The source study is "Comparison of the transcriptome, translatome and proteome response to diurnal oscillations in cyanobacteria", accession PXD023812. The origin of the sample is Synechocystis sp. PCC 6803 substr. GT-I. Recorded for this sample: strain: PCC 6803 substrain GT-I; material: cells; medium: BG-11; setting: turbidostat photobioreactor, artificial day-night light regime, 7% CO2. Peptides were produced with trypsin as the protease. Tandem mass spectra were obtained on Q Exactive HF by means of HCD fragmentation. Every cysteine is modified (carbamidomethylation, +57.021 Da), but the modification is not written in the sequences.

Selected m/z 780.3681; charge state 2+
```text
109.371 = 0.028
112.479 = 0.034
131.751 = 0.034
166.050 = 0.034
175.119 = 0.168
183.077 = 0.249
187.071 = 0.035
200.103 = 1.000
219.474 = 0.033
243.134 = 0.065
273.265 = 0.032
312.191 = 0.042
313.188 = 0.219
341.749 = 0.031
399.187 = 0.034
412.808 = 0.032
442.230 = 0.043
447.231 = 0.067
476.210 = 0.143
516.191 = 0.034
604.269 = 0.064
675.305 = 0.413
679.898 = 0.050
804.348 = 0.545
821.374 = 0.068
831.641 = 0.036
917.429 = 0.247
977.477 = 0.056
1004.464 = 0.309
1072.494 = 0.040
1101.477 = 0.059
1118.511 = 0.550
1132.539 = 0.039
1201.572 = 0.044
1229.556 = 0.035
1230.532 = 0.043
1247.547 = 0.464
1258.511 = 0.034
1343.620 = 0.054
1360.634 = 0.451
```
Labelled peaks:
175.12,y1
183.08,b2-NH3
187.07,internal AS(+27.99)
200.10,b2
243.13,internal LE
313.19,b3
442.23,b4
476.21,y4
604.27,y5
675.31,y6
804.35,y7
917.43,y8
1004.46,y9
1101.48,y10-NH3
1118.51,y10
1230.53,y11-NH3
1247.55,y11
1343.62,y12-NH3
1360.63,y12
Putative peptide: AQLENSLEAQAS(+27.99)DR
Estimated confidence: 85%
Elemental formula: C62H102N20O27
Precursor mass error: -0.4 ppm
Matched intensity: 86%
Bonds covered: 10 of 13
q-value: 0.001
Source protein: NAD(P)H-quinone oxidoreductase subunit O (ndhO, P74771)
Residues: 16-29
Taxon: Synechocystis sp.
Measured neutral mass: 1558.722 Da
Order taken from the database: A1-Q2, A11-D13